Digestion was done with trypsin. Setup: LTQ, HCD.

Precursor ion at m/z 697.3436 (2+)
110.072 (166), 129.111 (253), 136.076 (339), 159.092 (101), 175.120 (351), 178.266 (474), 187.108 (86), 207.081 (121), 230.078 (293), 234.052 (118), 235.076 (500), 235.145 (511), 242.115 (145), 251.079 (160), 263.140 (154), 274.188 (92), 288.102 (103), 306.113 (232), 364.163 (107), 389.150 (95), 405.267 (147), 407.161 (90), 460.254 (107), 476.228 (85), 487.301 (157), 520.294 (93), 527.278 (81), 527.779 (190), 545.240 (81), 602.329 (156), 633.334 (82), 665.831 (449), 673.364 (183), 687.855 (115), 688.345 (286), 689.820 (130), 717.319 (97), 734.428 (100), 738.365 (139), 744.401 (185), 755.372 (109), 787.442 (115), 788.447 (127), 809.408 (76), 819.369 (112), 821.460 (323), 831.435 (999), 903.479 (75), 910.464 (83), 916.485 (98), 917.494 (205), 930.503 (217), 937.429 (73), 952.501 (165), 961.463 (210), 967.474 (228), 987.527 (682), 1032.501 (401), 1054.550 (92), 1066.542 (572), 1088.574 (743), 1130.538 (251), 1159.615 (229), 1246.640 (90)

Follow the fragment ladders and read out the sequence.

Converting the precursor at m/z 697.3436 (2+) to neutral mass gives 1392.673 Da.

y-ion ladder, read starting at the C-terminus, from H2O plus a proton (19.018):
y1 175.120: +156.102 = R
y ion 487.301: +312.181 = a gap of unknown composition
y ion 602.329: +115.028 = D
y ion 673.364: +71.035 = A
y ion 744.401: +71.037 = A
y ion 831.435: +87.034 = S
y ion 930.503: +99.068 = V
y ion 987.527: +57.024 = G
y ion 1088.574: +101.047 = T
y ion 1159.615: +71.041 = A
y ion 1246.640: +87.025 = S
Subtract the last y ion from the whole peptide (MH+): 147.04 = M(+15.99)

b-ion series, N-terminus onward, starting at 1.007 (a proton):
b2 235.076: +234.069 = possibly M(+15.99) + S (order not shown)
b3 306.113: +71.037 = A
b4 407.161: +101.048 = T

Sequence with mass gaps: M(+15.99)SATGVSAAD[312.181]R.

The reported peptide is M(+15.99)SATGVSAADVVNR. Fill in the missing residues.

312.181: VVN, 312.180 by calculation
Whole peptide: calculated 1392.667 Da, measured 1392.673.

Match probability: 98%
Fragment ions: [(175.120, "y1"), (187.108, "internal VS"), (207.081, "a2"), (235.076, "b2"), (242.115, "b3-CH4SO"), (288.102, "b3-H2O"), (306.113, "b3"), (389.150, "b4-H2O"), (407.161, "b4"), (487.301, "y4"), (545.240, "b6-H2O"), (602.329, "y5"), (673.364, "y6"), (688.345, "p-H2O++"), (744.401, "y7"), (831.435, "y8"), (930.503, "y9"), (987.527, "y10"), (1088.574, "y11"), (1159.615, "y12"), (1246.640, "y13")]